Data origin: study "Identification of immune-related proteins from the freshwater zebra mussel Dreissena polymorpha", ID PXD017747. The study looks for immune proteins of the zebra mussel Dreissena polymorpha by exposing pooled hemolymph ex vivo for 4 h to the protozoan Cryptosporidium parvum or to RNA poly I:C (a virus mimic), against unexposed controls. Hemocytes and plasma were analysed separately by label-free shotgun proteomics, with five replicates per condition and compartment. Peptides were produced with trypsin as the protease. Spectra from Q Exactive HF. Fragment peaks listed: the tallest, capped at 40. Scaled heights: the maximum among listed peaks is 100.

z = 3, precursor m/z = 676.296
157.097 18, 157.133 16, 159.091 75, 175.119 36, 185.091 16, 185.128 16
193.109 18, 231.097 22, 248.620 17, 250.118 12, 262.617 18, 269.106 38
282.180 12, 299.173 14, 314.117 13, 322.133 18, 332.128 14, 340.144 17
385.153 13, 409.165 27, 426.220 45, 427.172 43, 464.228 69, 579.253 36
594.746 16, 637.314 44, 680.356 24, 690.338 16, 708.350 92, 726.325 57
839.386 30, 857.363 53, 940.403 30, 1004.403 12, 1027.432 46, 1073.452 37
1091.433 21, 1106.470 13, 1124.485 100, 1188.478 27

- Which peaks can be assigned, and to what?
  157.10,internal SP-CO
157.13,internal LA-CO
175.12,y(1)
185.09,internal SP
185.13,internal LA
262.62,b(5)++
269.11,b(2)
282.18,internal PLA
314.12,internal PSM[+15.9949]-H2O
322.13,b(3)-H2O
332.13,internal PSM[+15.9949]
340.14,b(3)
409.17,b(4)-H2O
427.17,b(4)
464.23,y(4)
579.25,y(5)
594.75,y(10)++
637.31,b(6)
680.36,a(7)
690.34,b(7)-H2O
708.35,b(7)
726.33,y(6)
839.39,b(8)
857.36,y(7)
940.40,y(8)-CH4SO
1004.40,y(8)
1027.43,y(9)-CH4SO
1091.43,y(9)
1124.49,y(10)-CH4SO
1188.48,y(10)

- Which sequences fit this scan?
  HMASPLAMPSM[+15.9949]MFDSMAR [highly likely]

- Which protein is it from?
  Uncharacterized protein (DPMN_117771, A0A9D4JPL9), residues 630 to 647.